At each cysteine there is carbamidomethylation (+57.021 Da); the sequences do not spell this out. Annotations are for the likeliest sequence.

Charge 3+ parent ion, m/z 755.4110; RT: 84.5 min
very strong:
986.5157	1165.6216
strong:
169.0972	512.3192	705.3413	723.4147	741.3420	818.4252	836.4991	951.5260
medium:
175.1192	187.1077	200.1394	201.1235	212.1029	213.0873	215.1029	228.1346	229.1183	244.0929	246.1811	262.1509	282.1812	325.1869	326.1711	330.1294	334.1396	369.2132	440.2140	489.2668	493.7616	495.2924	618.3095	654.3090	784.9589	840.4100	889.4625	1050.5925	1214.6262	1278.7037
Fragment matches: 169.0972 -> b2-NH3, 187.1077 -> DV-CO internal, 200.1394 -> NL-CO internal, 201.1235 -> LS internal, 212.1029 -> PN internal, 215.1029 -> DV internal, 228.1346 -> NL internal, 229.1183 -> ID internal, 244.0929 -> QD internal, 246.1811 -> y2, 282.1812 -> LPA internal, 325.1869 -> NLP internal, 326.1711 -> DLP internal, 330.1294 -> DVD internal, 369.2132 -> PALS internal, 440.2140 -> PNID internal, 489.2668 -> y4, 493.7616 -> y9 2+, 495.2924 -> b5-NH3, 512.3192 -> b5, 618.3095 -> y5, 654.3090 -> PNIDVD internal, 705.3413 -> y6, 723.4147 -> b7, 818.4252 -> y7, 836.4991 -> b8, 889.4625 -> y8, 951.5260 -> b9, 986.5157 -> y9, 1050.5925 -> b10, 1165.6216 -> b11, 1214.6262 -> y11, 1278.7037 -> b12
Candidate: KGVNLPNIDVDLPALSEQDVK - 0.99
Mods: none
Formula: C99H166N26O34
Precursor error: +2.3 ppm
Cleavages seen: 13 of 20
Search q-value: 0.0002
Order not fixed by the main ion series: K1-L5, P6-N7, Q18-D19, V20-K21

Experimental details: Enzymatic digestion was performed using trypsin. MS/MS acquired on Q Exactive.